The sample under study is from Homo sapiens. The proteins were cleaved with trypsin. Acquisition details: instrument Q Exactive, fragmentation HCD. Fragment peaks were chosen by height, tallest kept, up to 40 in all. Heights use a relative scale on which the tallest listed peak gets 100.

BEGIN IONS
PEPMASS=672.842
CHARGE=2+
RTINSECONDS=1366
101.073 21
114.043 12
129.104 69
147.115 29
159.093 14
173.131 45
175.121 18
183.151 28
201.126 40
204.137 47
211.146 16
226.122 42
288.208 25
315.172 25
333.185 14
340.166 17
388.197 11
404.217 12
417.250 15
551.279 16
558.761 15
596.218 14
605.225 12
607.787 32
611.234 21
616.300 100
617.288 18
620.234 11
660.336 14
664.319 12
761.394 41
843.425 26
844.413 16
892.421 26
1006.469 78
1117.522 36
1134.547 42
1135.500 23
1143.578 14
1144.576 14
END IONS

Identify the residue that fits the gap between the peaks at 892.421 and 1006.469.
A residue mass of 114.043, that of asparagine (N), matches the observed gap of 114.048.

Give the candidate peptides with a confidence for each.
#1 LPQNMTQDELR [99%]

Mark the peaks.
{"101.073": "Q immonium", "175.121": "y1", "183.151": "a2", "211.146": "b2", "288.208": "y2", "340.166": "PQN internal", "417.250": "y3", "558.761": "y9-H2O 2+", "607.787": "y10-NH3 2+", "616.300": "y10 2+", "660.336": "y5", "664.319": "precursor-NH3 2+", "761.394": "y6", "892.421": "y7", "1006.469": "y8", "1117.522": "y9-NH3", "1134.547": "y9"}

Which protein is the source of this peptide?
ELAV-like protein 1 (ELAVL1, Q15717), residues 27 to 37.

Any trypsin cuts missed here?
Missed sites: 0.

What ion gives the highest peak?
The ion at m/z 616.300 is y10 2+, corresponding to the last 10 residues (PQNMTQDELR), charge 2+.

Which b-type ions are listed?
b2.